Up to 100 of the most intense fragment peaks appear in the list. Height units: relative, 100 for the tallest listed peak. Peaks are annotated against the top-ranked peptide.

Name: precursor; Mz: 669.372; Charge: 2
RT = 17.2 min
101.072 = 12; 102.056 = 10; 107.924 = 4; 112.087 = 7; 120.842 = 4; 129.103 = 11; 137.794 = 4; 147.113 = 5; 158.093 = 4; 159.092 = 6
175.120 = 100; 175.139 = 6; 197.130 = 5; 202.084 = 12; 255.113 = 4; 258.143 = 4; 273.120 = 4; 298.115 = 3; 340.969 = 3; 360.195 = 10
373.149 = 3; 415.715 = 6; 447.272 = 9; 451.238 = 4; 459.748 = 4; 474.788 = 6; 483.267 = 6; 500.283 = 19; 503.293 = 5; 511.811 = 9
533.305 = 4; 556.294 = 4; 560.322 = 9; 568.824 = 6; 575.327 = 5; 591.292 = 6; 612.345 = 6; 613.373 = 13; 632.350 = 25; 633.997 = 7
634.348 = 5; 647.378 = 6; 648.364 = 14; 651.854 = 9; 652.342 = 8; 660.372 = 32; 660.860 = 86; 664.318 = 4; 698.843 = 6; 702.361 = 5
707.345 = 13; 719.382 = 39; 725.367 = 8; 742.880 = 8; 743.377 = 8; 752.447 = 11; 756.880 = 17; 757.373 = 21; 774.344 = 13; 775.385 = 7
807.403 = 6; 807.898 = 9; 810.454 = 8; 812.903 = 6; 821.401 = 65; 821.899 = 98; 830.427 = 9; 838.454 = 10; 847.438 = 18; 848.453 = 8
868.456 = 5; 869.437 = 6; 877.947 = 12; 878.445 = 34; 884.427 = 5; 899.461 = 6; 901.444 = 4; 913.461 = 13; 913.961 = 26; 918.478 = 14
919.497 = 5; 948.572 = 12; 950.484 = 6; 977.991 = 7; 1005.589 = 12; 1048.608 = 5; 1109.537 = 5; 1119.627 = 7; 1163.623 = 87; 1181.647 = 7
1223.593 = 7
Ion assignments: y1 +R 175.120, y4 +PLD 500.283, y5 +L 613.373, y9^2 511.811, y10^2 +N 568.824, y11^2 +S 612.345, b2 +NS 202.084, b4 +NG 373.149, b7 +PVR 725.367, b8 +L 838.454, b10 +PL 1048.608, b11 +D 1163.623, y1-17 158.093, y2-17 273.120, y6-17 752.447, y8-17 948.572, y8-17^2 474.788, y9-17 1005.589, y9-17^2 503.293, y10-17 1119.627, y10-17^2 560.322, b3-18 298.115, b7-18 707.345, b9-17 918.478, b9-17^2 459.748, precursor-18^2 660.372, precursor-17^2 660.860, int. PV 197.130, imm R-17 112.087
ID: NSNGPVRLPLDR
Confidence: very strong
Competing matches: n/a
Theoretical neutral mass: 1336.7211 Da
Bond coverage: 8 of 11
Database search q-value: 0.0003
Protein match: Selenocysteine-specific elongation factor (DEACI_0437, A0A8S0W1S3)
Protein positions: 177-188
Apparently also in the isolation window: NGRTETDGRPELSVEIAQSGQSGRK [z=4] - y1 147.113, y4 447.272, y5 575.327, y6 632.350, y7 719.382, b7 774.344, y8 847.438

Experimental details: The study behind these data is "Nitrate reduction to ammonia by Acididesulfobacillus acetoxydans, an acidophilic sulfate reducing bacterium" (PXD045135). Organism of origin: Acididesulfobacillus acetoxydans. The sample: strain: DSM 29876; material: cells; medium: anoxic basal medium with glycerol and yeast extract; time: mid-exponential phase; treatment: nitrate as electron acceptor (20 mM nitrate). Digestion: trypsin. Acquisition: HCD on Orbitrap Exploris 480.